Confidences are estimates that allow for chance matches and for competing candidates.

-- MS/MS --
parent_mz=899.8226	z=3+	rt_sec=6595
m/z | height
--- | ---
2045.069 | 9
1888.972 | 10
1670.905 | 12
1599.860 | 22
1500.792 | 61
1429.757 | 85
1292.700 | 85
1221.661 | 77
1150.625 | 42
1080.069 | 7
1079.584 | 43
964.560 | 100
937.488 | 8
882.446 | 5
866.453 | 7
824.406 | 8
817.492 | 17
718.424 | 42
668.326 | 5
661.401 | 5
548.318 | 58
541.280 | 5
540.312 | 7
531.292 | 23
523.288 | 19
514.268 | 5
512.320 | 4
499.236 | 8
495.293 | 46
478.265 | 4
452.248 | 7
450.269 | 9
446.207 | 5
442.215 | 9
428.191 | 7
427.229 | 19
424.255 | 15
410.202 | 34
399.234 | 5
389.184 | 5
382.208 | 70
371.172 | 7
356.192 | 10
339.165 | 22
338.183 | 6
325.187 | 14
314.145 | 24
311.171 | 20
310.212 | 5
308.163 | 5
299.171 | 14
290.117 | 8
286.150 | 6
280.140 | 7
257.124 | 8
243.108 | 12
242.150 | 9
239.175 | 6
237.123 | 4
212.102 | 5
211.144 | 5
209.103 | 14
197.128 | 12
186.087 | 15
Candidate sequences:
  LGANAILGVSMAVAHAAADFVGLPLYR 99%
Elemental formula: C123H197N33O33S; Calculated mass: 2696.4472 Da; Share of listed intensity explained: 75%; From protein: Enolase (eno, A0A0B6AWN1); Organism: Priestia megaterium; Order not shown by the fragments: L1-A3, G8-V9, S10-M11, P24-L25, Y26-R27
Labelled peaks: 186.087 is internal AN, 209.103 is internal AH, 211.144 is internal LP, 242.150 is b3, 243.108 is internal GAN, 257.124 is internal ANA, 280.140 is internal AHA, 290.117 is internal SMA, 299.171 is internal NAI, 314.145 is internal GANA, 338.183 is y2, 339.165 is b4-17, 356.192 is b4, 389.184 is internal VSMA, 399.234 is a5, 410.202 is b5-17, 427.229 is b5, 512.320 is a6, 523.288 is b6-17, 531.292 is y4-17, 540.312 is b6, 548.318 is y4, 661.401 is y5, 718.424 is y6, 817.492 is y7, 964.560 is y8, 1079.584 is y9, 1150.625 is y10, 1221.661 is y11, 1292.700 is y12, 1429.757 is y13, 1500.792 is y14, 1599.860 is y15, 1670.905 is y16, 1888.972 is y18, 2045.069 is y20

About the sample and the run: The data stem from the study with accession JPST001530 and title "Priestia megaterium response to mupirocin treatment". The biological source of the sample is Priestia megaterium NBRC 15308 = ATCC 14581. Proteomic analysis of Priestia megaterium cells on a Q Exactive mass spectrometer. Proteolytic enzyme: trypsin. What were the spectra measured on? Q Exactive.